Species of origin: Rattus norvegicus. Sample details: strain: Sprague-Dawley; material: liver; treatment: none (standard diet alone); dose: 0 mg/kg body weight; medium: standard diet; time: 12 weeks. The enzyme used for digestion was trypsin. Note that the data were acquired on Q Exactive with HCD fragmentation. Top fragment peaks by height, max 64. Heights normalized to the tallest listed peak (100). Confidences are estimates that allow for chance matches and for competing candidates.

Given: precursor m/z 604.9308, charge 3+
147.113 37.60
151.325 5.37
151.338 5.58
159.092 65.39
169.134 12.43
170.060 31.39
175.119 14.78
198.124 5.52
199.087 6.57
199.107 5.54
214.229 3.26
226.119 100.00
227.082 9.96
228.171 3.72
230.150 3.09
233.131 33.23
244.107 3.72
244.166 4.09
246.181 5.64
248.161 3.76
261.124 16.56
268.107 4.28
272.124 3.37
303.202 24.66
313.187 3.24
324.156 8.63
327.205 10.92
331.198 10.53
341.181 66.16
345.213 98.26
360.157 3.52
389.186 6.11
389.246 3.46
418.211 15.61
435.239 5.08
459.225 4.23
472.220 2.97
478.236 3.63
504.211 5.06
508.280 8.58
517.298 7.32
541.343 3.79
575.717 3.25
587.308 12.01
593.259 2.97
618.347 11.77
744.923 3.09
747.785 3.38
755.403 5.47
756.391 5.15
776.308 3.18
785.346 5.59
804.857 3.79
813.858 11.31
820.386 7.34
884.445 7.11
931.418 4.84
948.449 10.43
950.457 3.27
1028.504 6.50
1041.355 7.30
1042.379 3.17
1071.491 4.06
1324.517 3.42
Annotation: [(147.11, "y1"), (246.18, "y2"), (303.20, "y3"), (517.30, "y5"), (618.35, "y6"), (755.40, "y7"), (884.45, "y8"), (1028.50, "y10"), (785.35, "y15^2"), (813.86, "y16^2"), (244.11, "b2"), (228.17, "y2-H2O"), (804.86, "y16-H2O^2"), (272.12, "VDG internal"), (159.09, "W immonium")]
Sequences that fit:
#1 WGSSDDHGSEHTVDGVK - 99%
Formula: C75H109N23O30; Theoretical neutral mass: 1811.7711 Da; Precursor mass error: -0.3 ppm; Intensity explained: 25%; Species: Rattus norvegicus; Precursor neutral mass: 1811.771 Da; Peptide ends: one end was not made by the enzyme; Order not fixed by the main ion series: S3-H7, G8-S9, V13-D14